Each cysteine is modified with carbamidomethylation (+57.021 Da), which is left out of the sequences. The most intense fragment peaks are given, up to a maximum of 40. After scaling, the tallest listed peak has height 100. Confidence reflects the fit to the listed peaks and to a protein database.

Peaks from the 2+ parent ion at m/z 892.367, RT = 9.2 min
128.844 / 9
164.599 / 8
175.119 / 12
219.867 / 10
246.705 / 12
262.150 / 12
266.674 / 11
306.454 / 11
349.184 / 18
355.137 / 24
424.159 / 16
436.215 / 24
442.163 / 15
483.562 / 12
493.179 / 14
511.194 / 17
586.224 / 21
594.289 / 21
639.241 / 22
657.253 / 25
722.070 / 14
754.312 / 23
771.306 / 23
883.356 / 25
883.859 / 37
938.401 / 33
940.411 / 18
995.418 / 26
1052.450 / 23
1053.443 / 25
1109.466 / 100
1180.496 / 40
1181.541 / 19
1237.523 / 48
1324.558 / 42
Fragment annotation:
175.119	y1 +R
262.150	y2 +S
349.184	y3 +S
436.215	y4 +S
594.289	y6 +GT
754.312	y7 +C
938.401	y9 +PS
995.418	y10 +G
1052.450	y11 +G
1109.466	y12 +G
1180.496	y13 +A
1237.523	y14 +G
1324.558	y15 +S
355.137	b6-H2O
442.163	b7-H2O
586.224	b9-H2O
657.253	b10-H2O
771.306	b12-H2O
883.356	p-H2O^2+
883.859	p-NH3^2+
Best match: SGGGGGSSGAGGGPSCGTSSSR
Conf.: 99%
PTMs: only the fixed ones | Formula: C64H106N26O32S | Bond coverage: 13 of 21 | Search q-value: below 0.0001 | Protein match: Signal peptidase complex subunit 2 (Spcs2, Q9CYN2) | Residues: 11-32 | Species: Mus musculus | Residues whose order the peaks leave open: S1-S7, P14-S15, G17-T18

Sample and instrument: The sample comes from Mus musculus. Recorded for this sample: material: retina; genotype: wild type; health: healthy; time: postnatal day 38; setting: dark rearing to postnatal day 28, then cyclic light rearing for 9 days; sex: female. Enzyme: trypsin. Fragmentation by HCD; spectra measured on Q Exactive.